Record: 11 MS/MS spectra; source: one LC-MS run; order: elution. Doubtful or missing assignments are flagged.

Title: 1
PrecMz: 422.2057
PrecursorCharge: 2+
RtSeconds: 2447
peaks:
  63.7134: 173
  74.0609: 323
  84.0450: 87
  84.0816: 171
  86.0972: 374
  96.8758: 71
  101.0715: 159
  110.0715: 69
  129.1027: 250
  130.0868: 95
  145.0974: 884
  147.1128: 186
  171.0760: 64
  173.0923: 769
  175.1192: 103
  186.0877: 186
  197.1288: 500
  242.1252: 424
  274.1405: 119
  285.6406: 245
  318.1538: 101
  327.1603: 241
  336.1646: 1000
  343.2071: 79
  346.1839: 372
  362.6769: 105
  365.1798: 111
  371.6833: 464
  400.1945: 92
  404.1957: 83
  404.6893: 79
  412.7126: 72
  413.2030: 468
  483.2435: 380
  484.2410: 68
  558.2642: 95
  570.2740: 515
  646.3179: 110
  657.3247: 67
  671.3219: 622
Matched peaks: 175.1192 -> y1 +R | 346.1839 -> y3 +GN | 483.2435 -> y4 +H | 242.1252 -> y4++ | 570.2740 -> y5 +S | 285.6406 -> y5++ | 671.3219 -> y6 +T | 336.1646 -> y6++ | 371.6833 -> y7++ +A | 173.0923 -> b2 +TA | 274.1405 -> b3 +T | 327.1603 -> y6-H2O++ | 362.6769 -> y7-H2O++ | 74.0609 -> a1 | 145.0974 -> a2 | 413.2030 -> parent-H2O++ | 110.0715 -> immonium H
Candidate: TATSHGNR
Confidence in the match: very high, 99%
Precursor neutral mass: 842.397 Da
Specificity: one end was not made by the enzyme
Order not fixed by the main ion series: G6-N7

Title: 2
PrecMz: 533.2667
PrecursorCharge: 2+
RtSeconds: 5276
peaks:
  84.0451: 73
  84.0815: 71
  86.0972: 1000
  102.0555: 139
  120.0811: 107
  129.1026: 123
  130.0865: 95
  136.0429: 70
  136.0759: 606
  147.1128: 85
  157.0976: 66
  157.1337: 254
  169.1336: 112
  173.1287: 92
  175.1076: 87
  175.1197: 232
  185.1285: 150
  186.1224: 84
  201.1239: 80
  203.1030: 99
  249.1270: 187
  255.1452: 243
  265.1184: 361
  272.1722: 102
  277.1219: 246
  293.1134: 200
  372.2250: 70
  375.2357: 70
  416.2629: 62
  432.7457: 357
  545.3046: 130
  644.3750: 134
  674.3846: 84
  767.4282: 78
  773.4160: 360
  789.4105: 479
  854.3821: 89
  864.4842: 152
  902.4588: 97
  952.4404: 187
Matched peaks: 175.1197 -> y1 +R | 416.2629 -> y3 +QL | 545.3046 -> y4 +Q(deam) | 644.3750 -> y5 +V | 773.4160 -> y6 +E | 902.4588 -> y7 +E | 293.1134 -> b2 +YE | 265.1184 -> a2 | 84.0451 -> immonium E-H2O | 86.0972 -> immonium L/I | 102.0555 -> immonium E | 136.0759 -> immonium Y
Candidate: YEEVQ(deam)QLR
Confidence in the match: high, 95%
Precursor neutral mass: 1064.519 Da
Order not fixed by the main ion series: Q6-L7

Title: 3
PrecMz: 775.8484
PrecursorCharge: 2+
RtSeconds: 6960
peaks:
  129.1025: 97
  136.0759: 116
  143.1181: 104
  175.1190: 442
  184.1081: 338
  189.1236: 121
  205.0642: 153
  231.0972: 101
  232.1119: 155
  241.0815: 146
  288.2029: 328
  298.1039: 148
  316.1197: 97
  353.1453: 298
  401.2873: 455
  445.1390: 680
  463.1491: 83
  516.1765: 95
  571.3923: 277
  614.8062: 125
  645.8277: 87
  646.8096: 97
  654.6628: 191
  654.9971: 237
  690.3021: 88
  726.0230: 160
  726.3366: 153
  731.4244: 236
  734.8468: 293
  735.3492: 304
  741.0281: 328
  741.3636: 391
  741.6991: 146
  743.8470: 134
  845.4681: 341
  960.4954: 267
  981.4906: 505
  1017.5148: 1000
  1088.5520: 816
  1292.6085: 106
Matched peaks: 175.1190 -> y1 +R | 288.2029 -> y2 +L | 401.2873 -> y3 +L | 571.3923 -> y5 +GL | 731.4244 -> y6 +C(cam) | 845.4681 -> y7 +N | 960.4954 -> y8 +D | 1017.5148 -> y9 +G | 1088.5520 -> y10 +A | 1292.6085 -> y12 +GM(ox) | 646.8096 -> y12++ | 463.1491 -> b4 | 614.8062 -> y12-CH4SO++ | 241.0815 -> b2-H2O | 298.1039 -> b3-H2O | 445.1390 -> b4-H2O | 516.1765 -> b5-H2O | 231.0972 -> a2 | 743.8470 -> parent-CH4SO++ | 205.0642 -> int GM(ox)
Candidate: EEGM(ox)AGDNC(cam)GLLLR
Confidence in the match: very high, 99%
Precursor neutral mass: 1549.682 Da
Specificity: one end was not made by the enzyme
Order not fixed by the main ion series: G3-M4, G10-L11

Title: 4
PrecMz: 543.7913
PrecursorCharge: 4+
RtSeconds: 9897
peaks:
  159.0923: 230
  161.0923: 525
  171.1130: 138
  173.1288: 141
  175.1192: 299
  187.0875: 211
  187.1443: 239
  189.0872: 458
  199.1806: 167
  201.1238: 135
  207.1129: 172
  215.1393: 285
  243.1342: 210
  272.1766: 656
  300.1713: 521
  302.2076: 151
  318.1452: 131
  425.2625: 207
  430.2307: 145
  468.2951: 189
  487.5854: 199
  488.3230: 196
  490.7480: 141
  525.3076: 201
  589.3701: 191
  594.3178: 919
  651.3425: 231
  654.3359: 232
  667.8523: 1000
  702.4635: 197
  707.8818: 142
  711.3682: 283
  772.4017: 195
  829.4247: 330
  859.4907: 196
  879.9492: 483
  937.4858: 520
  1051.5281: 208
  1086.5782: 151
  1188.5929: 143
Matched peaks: 175.1192 -> y1 +R | 425.2625 -> y3 +HL | 654.3359 -> y5 +ND | 937.4858 -> y8 +PSV | 1051.5281 -> y9 +N | 1188.5929 -> y10 +H | 651.3425 -> y11++ +I | 707.8818 -> y12++ +I | 772.4017 -> y13++ +E | 829.4247 -> y14++ +N | 879.9492 -> y15++ +T | 300.1713 -> b2 +LW | 272.1766 -> a2 | 159.0923 -> immonium W
Candidate: LWITNEIIHNPSVNDHLR with an M+1 precursor
Confidence in the match: very high, 99%
Precursor neutral mass: 2171.136 Da (M+1 peak)
Order not fixed by the main ion series: L1-W2, P11-V13, N14-D15, H16-L17

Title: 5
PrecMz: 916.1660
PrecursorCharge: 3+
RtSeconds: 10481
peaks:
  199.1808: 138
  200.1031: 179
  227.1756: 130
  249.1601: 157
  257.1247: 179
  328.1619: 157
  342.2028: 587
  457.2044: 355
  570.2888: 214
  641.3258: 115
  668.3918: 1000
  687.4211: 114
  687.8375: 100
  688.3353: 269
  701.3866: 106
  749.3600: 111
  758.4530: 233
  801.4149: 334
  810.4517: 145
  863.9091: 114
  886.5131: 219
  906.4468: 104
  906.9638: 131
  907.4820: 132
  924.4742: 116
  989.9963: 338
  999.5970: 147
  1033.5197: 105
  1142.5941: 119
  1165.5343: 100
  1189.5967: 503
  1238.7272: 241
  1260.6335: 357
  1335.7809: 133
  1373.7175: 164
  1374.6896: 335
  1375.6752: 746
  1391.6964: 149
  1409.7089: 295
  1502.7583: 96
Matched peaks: 687.4211 -> y6 | 758.4530 -> y7 +A | 886.5131 -> y8 +Q | 999.5970 -> y9 +L | 1238.7272 -> y12 +PAA | 1335.7809 -> y13 +P | 668.3918 -> y13++ | 1409.7089 -> b14 | 1391.6964 -> b14-H2O | 249.1601 -> a2 | 328.1619 -> int QAQ
Candidate: YLEGVVPHEIGAGSPPAALQAQTVLAR with an M+2 precursor
Confidence in the match: low, 60%
Precursor neutral mass: 2745.476 Da (M+2 peak)

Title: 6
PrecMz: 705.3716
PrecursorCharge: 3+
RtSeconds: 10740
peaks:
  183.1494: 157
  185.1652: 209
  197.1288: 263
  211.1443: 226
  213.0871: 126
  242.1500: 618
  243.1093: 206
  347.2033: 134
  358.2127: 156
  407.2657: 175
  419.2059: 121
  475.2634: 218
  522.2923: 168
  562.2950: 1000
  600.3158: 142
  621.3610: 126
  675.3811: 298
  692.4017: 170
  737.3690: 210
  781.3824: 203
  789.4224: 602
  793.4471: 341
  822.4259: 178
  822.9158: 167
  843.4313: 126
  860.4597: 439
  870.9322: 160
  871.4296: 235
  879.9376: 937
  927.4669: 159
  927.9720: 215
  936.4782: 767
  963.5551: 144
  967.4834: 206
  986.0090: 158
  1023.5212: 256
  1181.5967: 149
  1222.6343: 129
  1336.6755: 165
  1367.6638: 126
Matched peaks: 407.2657 -> y3 +FLK | 522.2923 -> y4 +D | 621.3610 -> y5 +V | 692.4017 -> y6 +A | 793.4471 -> y7 +T | 963.5551 -> y9 +GL | 1222.6343 -> y12 +SGD | 1336.6755 -> y13 +N | 737.3690 -> y14++ +H | 822.4259 -> y16++ +GL | 879.9376 -> y17++ +N(deam) | 936.4782 -> y18++ +I | 986.0090 -> y19++ +V | 242.1500 -> b3 +AAV | 870.9322 -> y17-H2O++ | 871.4296 -> y17-NH3++ | 927.9720 -> y18-NH3++
Candidate: AAVIN(deam)GLHNSGDGLTAVDFLK with an M+1 precursor
Confidence in the match: high, 90%
Precursor neutral mass: 2113.093 Da (M+1 peak)
Order not fixed by the main ion series: G6-L7, S10-D12, G13-L14, F19-K21

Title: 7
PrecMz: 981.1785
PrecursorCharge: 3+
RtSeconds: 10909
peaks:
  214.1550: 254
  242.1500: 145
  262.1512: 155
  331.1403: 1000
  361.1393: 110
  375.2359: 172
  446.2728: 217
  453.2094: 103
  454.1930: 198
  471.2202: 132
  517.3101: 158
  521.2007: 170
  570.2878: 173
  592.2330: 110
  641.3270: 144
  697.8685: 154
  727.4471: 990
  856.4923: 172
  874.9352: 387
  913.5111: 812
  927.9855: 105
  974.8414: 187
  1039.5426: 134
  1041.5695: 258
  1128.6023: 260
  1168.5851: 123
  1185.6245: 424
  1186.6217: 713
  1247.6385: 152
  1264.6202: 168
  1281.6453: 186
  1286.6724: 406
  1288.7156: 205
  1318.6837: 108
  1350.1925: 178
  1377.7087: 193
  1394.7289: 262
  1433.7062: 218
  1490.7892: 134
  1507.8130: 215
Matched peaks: 262.1512 -> y2 +SR | 375.2359 -> y3 +L | 446.2728 -> y4 +A | 517.3101 -> y5 +A | 727.4471 -> y7 +PL | 856.4923 -> y8 +E | 913.5111 -> y9 +G | 1041.5695 -> y10 +Q | 1128.6023 -> y11 +S | 1185.6245 -> y12 +G | 1286.6724 -> y13 +T | 1433.7062 -> y14 +M(ox) | 1350.1925 -> y25++ | 242.1500 -> b2 +QI | 471.2202 -> b4 +ND | 570.2878 -> b5 +V | 1281.6453 -> b11 | 641.3270 -> b11++ | 1394.7289 -> b12 +L | 697.8685 -> b12++ | 1507.8130 -> b13 +L | 453.2094 -> b4-H2O | 454.1930 -> b4-NH3 | 1264.6202 -> b11-NH3 | 1377.7087 -> b12-NH3 | 1490.7892 -> b13-NH3 | 214.1550 -> a2 | 974.8414 -> parent-H2O+++ | 1186.6217 -> y12 13C
Candidate: QINDVPDRETLLLM(ox)TGSQGEPLAALSR with an M+1 precursor
Confidence in the match: very high, 99%
Precursor neutral mass: 2940.514 Da (M+1 peak)
Order not fixed by the main ion series: Q1-I2, N3-D4, P6-L11, P21-L22, S26-R27

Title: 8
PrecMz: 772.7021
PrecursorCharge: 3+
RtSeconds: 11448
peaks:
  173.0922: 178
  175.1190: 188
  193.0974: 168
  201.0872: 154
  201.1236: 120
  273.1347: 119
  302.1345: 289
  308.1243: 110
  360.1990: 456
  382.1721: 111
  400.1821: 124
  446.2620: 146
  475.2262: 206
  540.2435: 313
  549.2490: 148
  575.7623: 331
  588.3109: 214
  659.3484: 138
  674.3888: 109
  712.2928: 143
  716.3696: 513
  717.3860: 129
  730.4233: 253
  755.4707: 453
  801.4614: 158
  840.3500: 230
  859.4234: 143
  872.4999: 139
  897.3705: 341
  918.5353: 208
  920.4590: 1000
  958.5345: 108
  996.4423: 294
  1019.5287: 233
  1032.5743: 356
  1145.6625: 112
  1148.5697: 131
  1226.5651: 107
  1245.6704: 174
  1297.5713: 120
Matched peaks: 175.1190 -> y1 +R | 360.1990 -> y3 +GQ | 475.2262 -> y4 +D | 588.3109 -> y5 +L | 659.3484 -> y6 +A | 716.3696 -> y7 +G | 920.4590 -> y9 +FG | 1019.5287 -> y10 +V | 1148.5697 -> y11 +E | 308.1243 -> b2 +(cam)-YS | 712.2928 -> b5 +FEQ | 840.3500 -> b6 +Q | 897.3705 -> b7 +G | 996.4423 -> b8 +V | 1297.5713 -> b11 +TAE | 193.0974 -> a1 | 173.0922 -> int TA | 201.0872 -> int AE | 201.1236 -> int VT | 302.1345 -> int TAE
Candidate: (cam)-YSFEQQGVTAEVFGGALDGQR
Confidence in the match: moderate, 70%
Precursor neutral mass: 2315.084 Da

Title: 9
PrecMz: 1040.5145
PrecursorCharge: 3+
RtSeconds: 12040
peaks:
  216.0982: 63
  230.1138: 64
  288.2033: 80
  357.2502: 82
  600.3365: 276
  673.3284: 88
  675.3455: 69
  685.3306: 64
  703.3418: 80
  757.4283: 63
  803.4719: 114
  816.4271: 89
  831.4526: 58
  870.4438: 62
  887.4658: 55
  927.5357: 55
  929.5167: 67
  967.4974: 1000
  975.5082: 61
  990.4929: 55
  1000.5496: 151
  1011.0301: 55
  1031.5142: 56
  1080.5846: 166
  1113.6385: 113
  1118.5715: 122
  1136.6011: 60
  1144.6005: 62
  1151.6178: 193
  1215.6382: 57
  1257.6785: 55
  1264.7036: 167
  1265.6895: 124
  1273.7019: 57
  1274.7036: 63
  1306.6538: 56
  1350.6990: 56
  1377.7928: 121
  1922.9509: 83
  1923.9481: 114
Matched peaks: 600.3365 -> y5 | 990.4929 -> y8 +DFQ
Candidate: LLTTPAPLQQ(deam)ALDQEYAQM(ox)DFQPVQEK
Confidence in the match: very low, 15%
Competing matches: LLTTPAPLQQALDQ(deam)EYAQM(ox)DFQPVQEK [very low, 15%]; LLTTPAPLQ(deam)QALDQEYAQM(ox)DFQPVQEK [very low, 15%]; LLTTPAPLQQALDQEYAQ(deam)M(ox)DFQPVQEK [very low, 10%]
Precursor neutral mass: 3118.522 Da

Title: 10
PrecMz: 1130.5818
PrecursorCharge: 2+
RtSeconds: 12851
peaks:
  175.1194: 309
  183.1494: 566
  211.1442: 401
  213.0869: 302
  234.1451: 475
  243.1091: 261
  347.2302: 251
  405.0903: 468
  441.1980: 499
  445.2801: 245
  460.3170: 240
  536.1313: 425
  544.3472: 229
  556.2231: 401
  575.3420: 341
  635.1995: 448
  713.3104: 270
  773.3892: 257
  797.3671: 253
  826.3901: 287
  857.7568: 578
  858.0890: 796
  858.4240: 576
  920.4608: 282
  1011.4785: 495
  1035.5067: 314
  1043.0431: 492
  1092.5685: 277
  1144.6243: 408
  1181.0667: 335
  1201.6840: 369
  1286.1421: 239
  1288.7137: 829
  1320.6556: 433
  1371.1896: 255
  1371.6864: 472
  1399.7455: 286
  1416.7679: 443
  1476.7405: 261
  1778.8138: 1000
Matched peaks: 234.1451 -> y2 +SK | 347.2302 -> y3 +I | 460.3170 -> y4 +L | 575.3420 -> y5 +D | 1201.6840 -> y12 | 1288.7137 -> y13 +S | 1416.7679 -> y14 +Q | 1043.0431 -> y20++ | 1399.7455 -> y14-NH3 | 243.1091 -> int GGQ | 441.1980 -> int PDLD | 556.2231 -> int PDLDD
Candidate: SSPDLDDLQSASGGQLLDLISK with an M+1 precursor
Confidence in the match: high, 90%
Precursor neutral mass: 2259.149 Da (M+1 peak)
Order not fixed by the main ion series: P3-L8, A11-L17, S21-K22

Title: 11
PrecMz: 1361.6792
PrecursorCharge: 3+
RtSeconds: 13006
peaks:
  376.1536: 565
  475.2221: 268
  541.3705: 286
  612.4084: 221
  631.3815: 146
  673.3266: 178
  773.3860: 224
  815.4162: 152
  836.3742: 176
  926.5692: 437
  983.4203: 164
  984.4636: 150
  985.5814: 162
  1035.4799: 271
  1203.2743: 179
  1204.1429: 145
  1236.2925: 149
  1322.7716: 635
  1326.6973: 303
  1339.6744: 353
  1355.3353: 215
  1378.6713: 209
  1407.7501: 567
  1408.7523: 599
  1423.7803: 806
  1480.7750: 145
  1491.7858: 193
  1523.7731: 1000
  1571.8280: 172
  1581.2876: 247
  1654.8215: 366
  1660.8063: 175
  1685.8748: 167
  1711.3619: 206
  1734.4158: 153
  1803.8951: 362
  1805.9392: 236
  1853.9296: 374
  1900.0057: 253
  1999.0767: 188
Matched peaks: 1326.6973 -> y11 | 1523.7731 -> y26++ | 1581.2876 -> y27++ +D | 1654.8215 -> y28++ +F | 1711.3619 -> y29++ +L | 1803.8951 -> y31++ +GQ | 376.1536 -> b3 +M(ox)EV | 475.2221 -> b4 +V | 773.3860 -> b7 +GQL | 1035.4799 -> b9 +FD | 1339.6744 -> parent-CH4SO+++ | 1355.3353 -> parent-NH3+++
Candidate: M(ox)EVVGQLFDPTLHEAVLREESTEQPEDVVIEELQR with an M+2 precursor
Confidence in the match: low, 60%
Precursor neutral mass: 4082.016 Da (M+2 peak)

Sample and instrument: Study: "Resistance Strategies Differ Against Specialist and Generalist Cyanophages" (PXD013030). Recorded for this sample: organism: Synechococcus; treatment: cyanophage infection. Digestion enzyme: trypsin. Instrument: Q Exactive (fragmentation by HCD).